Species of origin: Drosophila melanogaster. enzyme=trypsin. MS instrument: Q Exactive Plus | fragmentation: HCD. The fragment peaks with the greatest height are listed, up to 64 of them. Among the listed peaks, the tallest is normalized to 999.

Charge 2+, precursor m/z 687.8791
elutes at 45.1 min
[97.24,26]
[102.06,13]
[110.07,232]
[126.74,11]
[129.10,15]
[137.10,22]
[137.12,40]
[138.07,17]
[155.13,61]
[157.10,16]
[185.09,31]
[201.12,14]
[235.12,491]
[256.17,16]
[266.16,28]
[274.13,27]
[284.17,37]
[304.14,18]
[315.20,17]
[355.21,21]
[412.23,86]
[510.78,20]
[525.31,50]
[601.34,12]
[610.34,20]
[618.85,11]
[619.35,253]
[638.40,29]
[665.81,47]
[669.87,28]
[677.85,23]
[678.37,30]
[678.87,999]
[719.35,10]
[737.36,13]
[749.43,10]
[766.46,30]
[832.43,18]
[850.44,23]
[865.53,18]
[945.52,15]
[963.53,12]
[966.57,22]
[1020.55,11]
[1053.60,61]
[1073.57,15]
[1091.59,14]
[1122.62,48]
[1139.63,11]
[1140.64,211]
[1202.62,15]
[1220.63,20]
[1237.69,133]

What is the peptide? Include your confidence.
  HPSSTVQILGAEK(+8.01) [0.99]

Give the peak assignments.
y1 at 155.13, y2 at 284.17, y3 at 355.21, y4 at 412.23, y5 at 525.31, y6 at 638.40, y7 at 766.46, y8 at 865.53, y9 at 966.57, y10 at 1053.60, y11 at 1140.64, y12 at 1237.69, y12 2+ at 619.35, b2 at 235.12, b7 at 737.36, b8 at 850.44, b9 at 963.53, b10 at 1020.55, b10 2+ at 510.78, b11 at 1091.59, b12 at 1220.63, y1-H2O at 137.12, y2-H2O at 266.16, y7-NH3 at 749.43, y11-H2O at 1122.62, y12-H2O 2+ at 610.34, b3-H2O at 304.14, b7-H2O at 719.35, b8-H2O at 832.43, b9-H2O at 945.52, b11-H2O at 1073.57, b12-H2O at 1202.62, p-H2O 2+ at 678.87, internal PS-CO at 157.10, internal PS at 185.09, internal TV at 201.12, Imm-E at 102.06, Imm-H at 110.07

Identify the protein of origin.
Nucleolar protein 58 (nop5, Q9VM69), residues 312 to 324; it is shared, with other genes numbering 1.

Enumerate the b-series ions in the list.
b2, b7, b8, b9, b10, b11 and b12.

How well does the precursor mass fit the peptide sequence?
From the calculated m/z, 687.8770, an error of +3.1 ppm follows.